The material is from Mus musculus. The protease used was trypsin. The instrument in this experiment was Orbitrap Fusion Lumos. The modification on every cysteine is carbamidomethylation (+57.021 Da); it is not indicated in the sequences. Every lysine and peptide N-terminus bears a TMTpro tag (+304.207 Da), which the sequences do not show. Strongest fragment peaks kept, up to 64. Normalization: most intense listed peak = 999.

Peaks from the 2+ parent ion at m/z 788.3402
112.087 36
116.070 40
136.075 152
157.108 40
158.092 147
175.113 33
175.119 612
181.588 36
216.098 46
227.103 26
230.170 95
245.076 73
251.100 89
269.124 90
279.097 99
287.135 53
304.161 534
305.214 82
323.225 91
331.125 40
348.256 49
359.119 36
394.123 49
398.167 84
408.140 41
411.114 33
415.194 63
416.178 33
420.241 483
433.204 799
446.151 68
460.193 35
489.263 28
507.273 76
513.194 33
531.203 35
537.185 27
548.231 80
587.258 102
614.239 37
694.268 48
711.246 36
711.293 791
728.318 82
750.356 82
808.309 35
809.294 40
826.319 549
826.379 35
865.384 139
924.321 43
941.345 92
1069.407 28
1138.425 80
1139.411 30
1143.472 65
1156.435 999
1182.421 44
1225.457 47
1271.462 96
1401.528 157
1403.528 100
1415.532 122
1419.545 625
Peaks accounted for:
  175.119 y1 +R
  304.161 y2 +E
  433.204 y3 +E
  548.231 y4 +D
  711.293 y5 +Y
  826.319 y6 +D
  941.345 y7 +D
  1069.407 y8 +Q
  1156.435 y9 +S
  420.241 b1 +N(+0.98)
  507.273 b2 +S
  750.356 b4 +QD
  865.384 b5 +D
  1143.472 b7 +YD
  157.108 y1-H2O
  158.092 y1-NH3
  287.135 y2-NH3
  415.194 y3-H2O
  416.178 y3-NH3
  531.203 y4-NH3
  694.268 y5-NH3
  808.309 y6-H2O
  809.294 y6-NH3
  924.321 y7-NH3
  1138.425 y9-H2O
  1139.411 y9-NH3
  489.263 b2-H2O
  216.098 internal SQ
  245.076 internal DE
  279.097 internal DY
  331.125 internal SQD
  359.119 internal QDD
  394.123 internal DDY
  408.140 internal YDE
  446.151 internal SQDD
  537.185 internal YDEE
  112.087 imm. R-NH3
  136.075 imm. Y
  305.214 whole tag
Best hit: N(+0.98)SQDDYDEER (prob. 99%)
Mods: deamidation on N1 | Molecular formula: C57[13C]7H95N15[15N]2O29 | Monoisotopic mass: 1574.6657 Da | Intensity explained: 75% | Protein: Signal recognition particle subunit SRP72 (Srp72, F8VQC1) | Location: 138-147 | Species: Mus musculus